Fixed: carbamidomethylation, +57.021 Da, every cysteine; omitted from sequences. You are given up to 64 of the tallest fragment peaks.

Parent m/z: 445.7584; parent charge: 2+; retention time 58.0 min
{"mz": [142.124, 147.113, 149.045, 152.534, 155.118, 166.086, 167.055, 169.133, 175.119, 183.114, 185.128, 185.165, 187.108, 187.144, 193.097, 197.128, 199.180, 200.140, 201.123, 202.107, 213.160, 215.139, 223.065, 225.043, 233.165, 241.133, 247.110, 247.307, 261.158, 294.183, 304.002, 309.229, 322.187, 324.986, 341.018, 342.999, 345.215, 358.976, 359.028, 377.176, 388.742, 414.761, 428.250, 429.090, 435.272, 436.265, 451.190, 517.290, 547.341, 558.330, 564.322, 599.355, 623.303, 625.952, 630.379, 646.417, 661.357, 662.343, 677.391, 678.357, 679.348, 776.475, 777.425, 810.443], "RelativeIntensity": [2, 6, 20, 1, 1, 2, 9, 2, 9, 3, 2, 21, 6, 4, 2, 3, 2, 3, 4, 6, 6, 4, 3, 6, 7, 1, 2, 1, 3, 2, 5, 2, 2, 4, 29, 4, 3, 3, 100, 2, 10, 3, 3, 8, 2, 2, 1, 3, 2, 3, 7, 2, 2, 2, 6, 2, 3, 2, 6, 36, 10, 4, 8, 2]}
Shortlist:
1. IVNELFR - firm
Modifications: none | Mass error: +0.1 ppm | Intensity explained: 20% | Bonds covered: 5 of 6 | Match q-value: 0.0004 | Protein: UBX domain-containing protein 2B (UBXN2B, A0AAA9T599) | Residues: 106-112
Peak identities:
- 175.119: y1
- 322.187: y2
- 435.272: y3
- 678.357: y5
- 777.425: y6
- 213.160: b2
- 185.165: a2

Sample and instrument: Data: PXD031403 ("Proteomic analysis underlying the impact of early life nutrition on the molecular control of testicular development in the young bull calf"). Source organism: Bos taurus. Sample details: material: testes parenchyma. Peptides were produced with trypsin as the protease. Acquisition: HCD on Q Exactive.